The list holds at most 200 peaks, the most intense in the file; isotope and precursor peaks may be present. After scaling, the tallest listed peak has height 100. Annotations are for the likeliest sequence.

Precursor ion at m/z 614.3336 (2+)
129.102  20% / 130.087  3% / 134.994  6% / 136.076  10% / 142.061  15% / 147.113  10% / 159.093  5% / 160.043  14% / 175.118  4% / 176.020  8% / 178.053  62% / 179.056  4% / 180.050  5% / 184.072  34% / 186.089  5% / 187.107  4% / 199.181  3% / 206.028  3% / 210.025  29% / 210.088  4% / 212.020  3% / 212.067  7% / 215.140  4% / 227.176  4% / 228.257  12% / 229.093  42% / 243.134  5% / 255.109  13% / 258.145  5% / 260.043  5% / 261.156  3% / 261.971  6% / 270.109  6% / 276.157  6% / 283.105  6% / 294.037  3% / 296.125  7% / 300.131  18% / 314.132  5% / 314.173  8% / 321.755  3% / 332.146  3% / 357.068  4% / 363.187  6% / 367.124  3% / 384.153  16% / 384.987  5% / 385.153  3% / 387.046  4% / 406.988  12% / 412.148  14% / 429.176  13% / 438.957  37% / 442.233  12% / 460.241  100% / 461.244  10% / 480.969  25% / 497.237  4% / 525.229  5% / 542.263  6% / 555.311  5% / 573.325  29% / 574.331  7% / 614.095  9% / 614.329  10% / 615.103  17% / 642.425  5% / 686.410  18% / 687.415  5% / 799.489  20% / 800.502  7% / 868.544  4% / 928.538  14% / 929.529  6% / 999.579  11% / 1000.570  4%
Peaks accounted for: y1 at 147.113 | y2 at 276.157 | y3 at 363.187 | y4 at 460.241 | y5 at 573.325 | y6 at 686.410 | y7 at 799.489 | y8 at 928.538 | y9 at 999.579 | b2 at 229.093 | b3 at 300.131 | b4 at 429.176 | b5 at 542.263 | y1-18 at 129.102 | y1-17 at 130.087 | y2-18 at 258.145 | y4-18 at 442.233 | y5-18 at 555.311 | b2-17 at 212.067 | b3-17 at 283.105 | b4-17 at 412.148 | b5-17 at 525.229 | internal-NA at 186.089 | internal-LI-28 at 199.181 | internal-EL-28 at 215.140 | internal-LI at 227.176 | internal-EL at 243.134 | internal-AEL at 314.173 | y4 iso1 at 461.244 | y5 iso1 at 574.331 | y6 iso1 at 687.415
Candidates, best first:
  [+57.0215]-GNAELILPSEK [60%]
  other [40%]

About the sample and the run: The sample originates from Temnothorax nylanderi. The protein sample was treated with trypsin for digestion. Instrument: Q Exactive HF (fragmentation by HCD).